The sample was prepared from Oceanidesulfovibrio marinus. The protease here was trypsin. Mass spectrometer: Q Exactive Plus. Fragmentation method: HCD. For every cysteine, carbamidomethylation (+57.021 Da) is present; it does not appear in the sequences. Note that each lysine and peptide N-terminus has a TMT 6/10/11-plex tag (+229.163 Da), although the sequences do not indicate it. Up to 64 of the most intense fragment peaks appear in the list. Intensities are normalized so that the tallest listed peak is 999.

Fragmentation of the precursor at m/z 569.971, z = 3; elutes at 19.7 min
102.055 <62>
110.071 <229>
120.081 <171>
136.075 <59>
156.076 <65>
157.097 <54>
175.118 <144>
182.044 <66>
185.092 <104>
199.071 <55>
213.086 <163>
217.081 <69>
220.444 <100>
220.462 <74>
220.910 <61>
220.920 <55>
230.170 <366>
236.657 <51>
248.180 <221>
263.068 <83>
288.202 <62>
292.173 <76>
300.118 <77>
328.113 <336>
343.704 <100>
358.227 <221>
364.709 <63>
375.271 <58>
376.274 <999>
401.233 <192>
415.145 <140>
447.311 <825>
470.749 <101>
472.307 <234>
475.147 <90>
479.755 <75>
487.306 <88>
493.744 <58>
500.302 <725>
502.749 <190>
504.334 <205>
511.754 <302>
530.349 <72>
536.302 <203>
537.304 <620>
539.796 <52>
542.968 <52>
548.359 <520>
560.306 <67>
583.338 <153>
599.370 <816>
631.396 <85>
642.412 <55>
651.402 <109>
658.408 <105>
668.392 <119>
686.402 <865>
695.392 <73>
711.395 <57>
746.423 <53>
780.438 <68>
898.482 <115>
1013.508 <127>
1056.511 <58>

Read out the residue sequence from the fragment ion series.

With m/z 569.971 and charge 3+, the precursor has a neutral mass of 1706.891 Da.

y ladder, starting at 19.018 for water plus a proton, read from the C-terminus:
y1 376.274: +357.256 = K(+229.16)
y2 447.311: +71.037 = A
y3 548.359: +101.048 = T
y4 695.392: +147.033 = M(+15.99)
Remainder from the last y ion to MH+: 1012.51 = residues not identified by this step

b series, read from the N-terminus, beginning at a proton (1.007):
b2 401.233: +400.226 = perhaps G + N, after taking off the terminal +229.16 (order unknown)
b3 500.302: +99.069 = V
b4 599.370: +99.068 = V
b5 686.402: +87.032 = S
b7 898.482: +212.080 = perhaps D + P (order unknown)
b8 1013.508: +115.026 = D

Reading, N- to C-terminus: [400.226 Da]VVS[212.080 Da]DM(+15.99)TAK (unresolved stretches are given as masses).

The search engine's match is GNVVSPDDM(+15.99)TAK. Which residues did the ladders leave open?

400.226: (+229.16)-GN, 400.227 by calculation
212.080: PD, 212.080 by calculation
Peptide mass: 1706.891 Da (calculated).

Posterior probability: 99%
Fragment matches: 376.274 y1 | 686.402 b5 | 447.311 y2 | 599.370 b4 | 500.302 b3 | 548.359 y3 | 230.170 whole tag | 328.113 int PDD | 511.754 y7++ | 472.307 a3 | 401.233 b2 | 502.749 y7-H2O++ | 213.086 int PD | 415.145 int SPDD | 1013.508 b8 | 668.392 b5-H2O | 898.482 b7 | 658.408 a5 | 185.092 int SP | 475.147 int PDDM(+15.99) | 631.396 y4-CH4SO | 263.068 int DM(+15.99) | 300.118 int SPD | 479.755 y7-CH4SO++ | 695.392 y4 | 530.349 y3-H2O | 157.097 int SP-CO | 746.423 y5-CH4SO